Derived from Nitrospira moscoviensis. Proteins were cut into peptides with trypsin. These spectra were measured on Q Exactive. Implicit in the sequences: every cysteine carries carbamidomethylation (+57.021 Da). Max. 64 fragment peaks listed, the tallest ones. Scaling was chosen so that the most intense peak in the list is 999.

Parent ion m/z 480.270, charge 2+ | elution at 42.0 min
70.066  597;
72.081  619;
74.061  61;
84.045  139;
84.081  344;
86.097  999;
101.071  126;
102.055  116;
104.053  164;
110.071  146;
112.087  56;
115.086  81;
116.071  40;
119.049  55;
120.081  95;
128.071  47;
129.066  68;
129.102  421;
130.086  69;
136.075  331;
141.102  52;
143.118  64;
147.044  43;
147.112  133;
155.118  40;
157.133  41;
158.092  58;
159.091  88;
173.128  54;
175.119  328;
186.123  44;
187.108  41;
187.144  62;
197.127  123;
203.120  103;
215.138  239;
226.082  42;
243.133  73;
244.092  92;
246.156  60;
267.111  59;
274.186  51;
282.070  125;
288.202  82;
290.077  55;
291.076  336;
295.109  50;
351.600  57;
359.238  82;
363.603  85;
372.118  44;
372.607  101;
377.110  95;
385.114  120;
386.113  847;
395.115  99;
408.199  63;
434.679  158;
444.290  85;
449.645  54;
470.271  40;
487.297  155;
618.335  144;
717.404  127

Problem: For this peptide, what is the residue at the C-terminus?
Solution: Residue: arginine (R).

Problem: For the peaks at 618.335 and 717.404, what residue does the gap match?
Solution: The gap equals 99.069 and corresponds to valine (V), which has a residue mass of 99.068.

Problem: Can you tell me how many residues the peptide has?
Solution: 8 residues in total.

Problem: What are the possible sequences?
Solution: EIVMQLAR - firm

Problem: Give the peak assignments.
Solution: 86.097 (imm. L/I), 72.081 (imm. V), 175.119 (y1), 215.138 (a2), 104.053 (imm. M), 487.297 (y4), 618.335 (y5), 84.045 (imm. E-18), 717.404 (y6), 101.071 (imm. Q), 102.055 (a1), 359.238 (y3), 243.133 (b2), 246.156 (y2), 158.092 (y1-17), 112.087 (imm. R-17), 470.271 (y4-17)

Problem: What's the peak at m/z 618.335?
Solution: m/z 618.335 is y5: the last 5 residues (MQLAR), charge 1+.

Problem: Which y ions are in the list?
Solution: y1, y2, y3, y4, y5 and y6.

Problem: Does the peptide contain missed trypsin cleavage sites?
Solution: It has none.

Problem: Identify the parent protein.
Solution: branched-chain-amino-acid transaminase (ilvE, A0A0K2GI80), residues 216 to 223.